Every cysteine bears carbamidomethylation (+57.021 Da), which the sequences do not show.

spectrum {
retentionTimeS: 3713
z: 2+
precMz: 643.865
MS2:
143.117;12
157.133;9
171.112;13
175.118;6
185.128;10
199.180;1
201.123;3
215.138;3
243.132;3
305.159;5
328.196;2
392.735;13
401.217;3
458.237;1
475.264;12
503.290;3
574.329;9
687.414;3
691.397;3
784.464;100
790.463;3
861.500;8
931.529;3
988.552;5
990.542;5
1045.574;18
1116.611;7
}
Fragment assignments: 175.118 y1, 503.290 y5, 574.329 y6, 687.414 y7, 784.464 y8, 392.735 y8++, 931.529 y9, 988.552 y10, 1045.574 y11, 1116.611 y12, 171.112 b2, 143.117 a2, 157.133 LA-CO internal, 185.128 LA internal, 201.123 VT internal
Suggested sequence: GLAGGFPLAAVTGR (confident, 99%)
Modified residues: none
Elemental formula: C58H95N17O16
Intensity explained: 81%
Bonds covered: 9 of 13
Measured neutral mass: 1285.715 Da
Stretches of unproven order: G1-L2, A10-G13

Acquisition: Proteins were subjected to digestion with trypsin. Instrument = Q Exactive HF.